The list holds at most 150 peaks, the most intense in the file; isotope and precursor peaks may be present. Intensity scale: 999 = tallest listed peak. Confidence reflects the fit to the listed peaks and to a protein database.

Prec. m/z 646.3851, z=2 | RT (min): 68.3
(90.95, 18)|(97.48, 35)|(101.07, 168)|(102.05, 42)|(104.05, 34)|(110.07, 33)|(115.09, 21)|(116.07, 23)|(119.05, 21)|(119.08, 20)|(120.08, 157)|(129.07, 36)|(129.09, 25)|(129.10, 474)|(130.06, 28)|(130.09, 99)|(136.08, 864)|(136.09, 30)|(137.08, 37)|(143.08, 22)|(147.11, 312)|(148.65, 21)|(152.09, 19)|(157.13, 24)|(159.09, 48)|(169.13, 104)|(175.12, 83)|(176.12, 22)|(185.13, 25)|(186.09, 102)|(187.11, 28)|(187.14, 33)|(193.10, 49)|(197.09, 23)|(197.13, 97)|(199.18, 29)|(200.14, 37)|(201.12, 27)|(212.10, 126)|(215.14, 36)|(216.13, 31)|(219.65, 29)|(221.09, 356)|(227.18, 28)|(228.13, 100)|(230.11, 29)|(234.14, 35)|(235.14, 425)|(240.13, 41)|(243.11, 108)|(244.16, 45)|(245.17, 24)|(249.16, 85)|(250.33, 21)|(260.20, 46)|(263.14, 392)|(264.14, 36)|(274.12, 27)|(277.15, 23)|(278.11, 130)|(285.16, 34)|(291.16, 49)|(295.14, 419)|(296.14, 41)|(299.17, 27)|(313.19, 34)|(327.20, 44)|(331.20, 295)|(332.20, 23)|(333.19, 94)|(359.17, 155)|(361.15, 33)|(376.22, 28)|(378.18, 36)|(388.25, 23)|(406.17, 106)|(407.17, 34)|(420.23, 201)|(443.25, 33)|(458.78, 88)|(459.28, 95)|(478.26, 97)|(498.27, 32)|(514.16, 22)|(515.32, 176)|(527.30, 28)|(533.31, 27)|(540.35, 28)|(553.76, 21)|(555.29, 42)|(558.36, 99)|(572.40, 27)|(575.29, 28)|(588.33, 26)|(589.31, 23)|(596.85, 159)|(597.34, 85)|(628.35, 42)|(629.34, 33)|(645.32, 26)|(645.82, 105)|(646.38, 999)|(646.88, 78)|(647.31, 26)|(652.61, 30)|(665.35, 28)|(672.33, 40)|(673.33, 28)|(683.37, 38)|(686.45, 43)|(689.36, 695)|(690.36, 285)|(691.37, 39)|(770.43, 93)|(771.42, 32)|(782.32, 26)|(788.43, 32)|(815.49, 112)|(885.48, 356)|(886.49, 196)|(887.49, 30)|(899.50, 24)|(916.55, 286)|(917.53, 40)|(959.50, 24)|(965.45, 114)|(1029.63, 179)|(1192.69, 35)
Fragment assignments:
m/z 147.11: y1
m/z 260.20: y2
m/z 388.25: y3
m/z 459.28: y4
m/z 558.36: y5
m/z 686.45: y6
m/z 815.49: y7
m/z 916.55: y8
m/z 458.78: y8^2
m/z 1029.63: y9
m/z 515.32: y9^2
m/z 1192.69: y10
m/z 596.85: y10^2
m/z 263.14: b2
m/z 376.22: b3
m/z 129.10: y1-H2O
m/z 130.09: y1-NH3
m/z 588.33: y10-NH3^2
m/z 235.14: a2
m/z 646.38: precursor^2
m/z 313.19: internal AQI
m/z 101.07: immonium Q
m/z 102.05: immonium E
m/z 136.08: immonium Y
m/z 137.08: immonium Y 13C
m/z 264.14: b2 13C
m/z 646.88: precursor^2 13C
Leading candidate: VYITEKVAQIK, firm
PTMs: none; Chemical formula: C60H102N14O17; Error: +0.7 ppm; Cleavages seen: 10 of 10; Protein match: Scinderin (Scin, Q60604); Position in protein: 359-369; Neutral mass: 1290.756 Da; Order taken from the database: none
Another precursor seems to contribute: YGGQPVPNFPSK/2 at m/z 645.83, with b2 221.09, y2 234.14, b3 278.11, y3 331.20, b4 406.17, y4 478.26, y6 689.36, y7 788.43, y8 885.48

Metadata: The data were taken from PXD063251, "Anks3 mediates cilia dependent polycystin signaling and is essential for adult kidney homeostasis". Organism: Mus musculus. Recorded for this sample: strain: Pkd1 flox/flox; Pax8rtTA; TetOCre; material: primary kidney cell culture; extract: anti-Anks3 immunoprecipitate, 75 kDa gel band. Enzyme: trypsin. Acquisition instrument: Q Exactive Plus.